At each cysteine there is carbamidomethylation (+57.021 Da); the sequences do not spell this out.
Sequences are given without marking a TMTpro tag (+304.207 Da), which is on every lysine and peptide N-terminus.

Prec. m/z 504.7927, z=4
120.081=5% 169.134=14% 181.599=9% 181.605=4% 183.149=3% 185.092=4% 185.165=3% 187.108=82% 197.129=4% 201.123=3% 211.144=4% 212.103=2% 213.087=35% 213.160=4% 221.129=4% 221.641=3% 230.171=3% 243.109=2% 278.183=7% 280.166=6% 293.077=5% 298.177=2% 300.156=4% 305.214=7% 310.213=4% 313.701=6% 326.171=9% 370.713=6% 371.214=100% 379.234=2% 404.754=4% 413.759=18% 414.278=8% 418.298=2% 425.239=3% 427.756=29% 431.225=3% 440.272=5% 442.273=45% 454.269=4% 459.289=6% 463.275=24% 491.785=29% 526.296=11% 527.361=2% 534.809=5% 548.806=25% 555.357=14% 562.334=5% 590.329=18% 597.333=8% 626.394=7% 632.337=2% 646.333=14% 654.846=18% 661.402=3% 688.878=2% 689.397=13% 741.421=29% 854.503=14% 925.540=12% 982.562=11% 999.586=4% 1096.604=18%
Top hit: HIADLAGNPDLVLPVPA (0.99)
Monoisotopic mass: 2015.1376 Da | Precursor mass error: +2.0 ppm | Matched intensity: 80% | Backbone bonds with an ion: 11 of 16 | Peptide ends: one end was not made by the enzyme
Peak assignments:
120.081=5% [?] 169.134=14% [int PV-CO] 181.599=9% [?] 181.605=4% [?] 183.149=3% [int LP-CO] 185.092=4% [int PD-CO] 185.165=3% [int LV-CO] 187.108=82% [y2] 197.129=4% [int PV] 201.123=3% [?] 211.144=4% [int LP] 212.103=2% [int NP] 213.087=35% [int PD] 213.160=4% [int LV] 221.129=4% [?] 221.641=3% [b1 2+] 230.171=3% [?] 243.109=2% [int AGN] 278.183=7% [b2 2+] 280.166=6% [?] 293.077=5% [?] 298.177=2% [?] 300.156=4% [int IAD] 305.214=7% [tag ion] 310.213=4% [int VLP] 313.701=6% [b3 2+] 326.171=9% [int PDL] 370.713=6% [?] 371.214=100% [b4 2+] 379.234=2% [?] 404.754=4% [?] 413.759=18% [?] 414.278=8% [a1] 418.298=2% [?] 425.239=3% [int PDLV] 427.756=29% [b5 2+] 431.225=3% [?] 440.272=5% [?] 442.273=45% [b1] 454.269=4% [b6-H2O 2+] 459.289=6% [?] 463.275=24% [b6 2+] 491.785=29% [b7 2+] 526.296=11% [?] 527.361=2% [a2] 534.809=5% [?] 548.806=25% [b8 2+] 555.357=14% [b2] 562.334=5% [?] 590.329=18% [?] 597.333=8% [b9 2+] 626.394=7% [b3] 632.337=2% [?] 646.333=14% [b10-NH3 2+] 654.846=18% [b10 2+] 661.402=3% [?] 688.878=2% [?] 689.397=13% [?] 741.421=29% [b4] 854.503=14% [b5] 925.540=12% [b6] 982.562=11% [b7] 999.586=4% [?] 1096.604=18% [b8]

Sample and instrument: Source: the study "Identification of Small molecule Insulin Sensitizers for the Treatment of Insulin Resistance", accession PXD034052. Taxonomy: Mus musculus. Protein cleavage by trypsin. Spectra from Orbitrap Eclipse, fragmentation method HCD.